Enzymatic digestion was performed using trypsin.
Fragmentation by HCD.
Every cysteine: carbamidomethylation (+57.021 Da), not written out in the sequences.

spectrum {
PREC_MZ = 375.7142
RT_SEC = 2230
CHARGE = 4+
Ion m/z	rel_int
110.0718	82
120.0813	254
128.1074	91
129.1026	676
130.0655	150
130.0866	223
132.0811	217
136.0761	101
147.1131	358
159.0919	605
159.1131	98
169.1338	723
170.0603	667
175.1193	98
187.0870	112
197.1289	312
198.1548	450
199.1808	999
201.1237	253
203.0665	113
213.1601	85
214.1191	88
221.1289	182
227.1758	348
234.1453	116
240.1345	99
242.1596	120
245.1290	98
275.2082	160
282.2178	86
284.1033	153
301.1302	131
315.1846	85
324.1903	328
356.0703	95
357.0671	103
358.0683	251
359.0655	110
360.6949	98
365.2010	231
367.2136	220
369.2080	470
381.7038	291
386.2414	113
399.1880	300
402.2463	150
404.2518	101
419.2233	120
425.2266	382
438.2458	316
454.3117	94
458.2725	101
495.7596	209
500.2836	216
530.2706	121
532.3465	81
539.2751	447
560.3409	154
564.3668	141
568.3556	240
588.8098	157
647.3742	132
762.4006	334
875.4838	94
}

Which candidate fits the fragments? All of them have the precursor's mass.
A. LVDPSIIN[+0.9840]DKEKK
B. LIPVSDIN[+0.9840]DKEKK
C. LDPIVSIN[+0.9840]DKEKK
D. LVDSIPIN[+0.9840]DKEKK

B
A count of matched b and y ions gives 11 for A, 15 for B, 10 for C and 11 for D.

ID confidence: very high
Identified fragments: 129.1026: y1-H2O, 130.0866: y1-NH3, 147.1131: y1, 199.1808: a2, 227.1758: b2, 275.2082: y2, 315.1846: y5-H2O++, 324.1903: y5++, 381.7038: y6++, 386.2414: y3-H2O, 399.1880: int. PVSD, 404.2518: y3, 425.2266: y11+++, 438.2458: y7++, 495.7596: y8++, 530.2706: y9-H2O++, 532.3465: y4, 539.2751: y9++, 588.8098: y10++, 647.3742: y5, 762.4006: y6, 875.4838: y7